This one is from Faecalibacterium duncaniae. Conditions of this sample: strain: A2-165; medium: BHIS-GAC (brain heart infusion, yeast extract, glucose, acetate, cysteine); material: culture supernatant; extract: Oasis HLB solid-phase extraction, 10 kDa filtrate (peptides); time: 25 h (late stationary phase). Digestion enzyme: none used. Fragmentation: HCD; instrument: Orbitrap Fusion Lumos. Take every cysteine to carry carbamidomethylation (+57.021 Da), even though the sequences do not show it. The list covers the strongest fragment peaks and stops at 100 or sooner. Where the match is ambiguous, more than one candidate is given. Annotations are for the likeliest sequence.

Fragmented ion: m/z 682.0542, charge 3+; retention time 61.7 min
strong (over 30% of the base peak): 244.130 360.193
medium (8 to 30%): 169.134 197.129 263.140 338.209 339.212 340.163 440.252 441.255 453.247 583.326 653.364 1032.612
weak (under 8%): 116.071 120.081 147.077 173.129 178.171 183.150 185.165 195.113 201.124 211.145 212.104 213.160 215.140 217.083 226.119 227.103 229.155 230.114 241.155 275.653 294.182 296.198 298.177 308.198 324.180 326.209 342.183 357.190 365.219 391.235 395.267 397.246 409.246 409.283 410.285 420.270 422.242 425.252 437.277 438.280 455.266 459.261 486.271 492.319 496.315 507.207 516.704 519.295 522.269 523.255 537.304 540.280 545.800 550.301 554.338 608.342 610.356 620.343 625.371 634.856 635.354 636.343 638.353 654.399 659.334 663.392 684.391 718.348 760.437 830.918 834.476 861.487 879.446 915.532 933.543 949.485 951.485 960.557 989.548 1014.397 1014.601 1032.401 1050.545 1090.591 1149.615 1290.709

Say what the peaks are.
Imm-F at 120.081, a2 at 173.129, b2 at 201.124, y2 at 263.140, internal VPP at 294.182, internal PVV at 296.198, b3 at 298.177, internal IPP at 308.198, internal PQN at 340.163, y3-H2O at 342.183, y3 at 360.193, internal PVVV at 395.267, internal TPVV at 397.246, internal PPLT at 409.246, internal NIPP at 422.242, internal PLTQ at 440.252, y4-H2O at 441.255, internal LPQN at 453.247, y4 at 459.261, internal PVVVP at 492.319, b5-H2O at 522.269, b5-NH3 at 523.255, internal PPLTQ at 537.304, b5 at 540.280, internal PQNIP at 550.301, a6 at 625.371, b6-H2O at 635.354, b6-NH3 at 636.343, internal PPLTQT at 638.353, b6 at 653.364, b9 at 960.557, b12 at 1290.709

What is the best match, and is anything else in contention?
{"SLPQNIPPLTQTPVVVPPF": "99%"}

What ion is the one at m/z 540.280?
m/z 540.280: b5, the first 5 residues (SLPQN), charge 1+.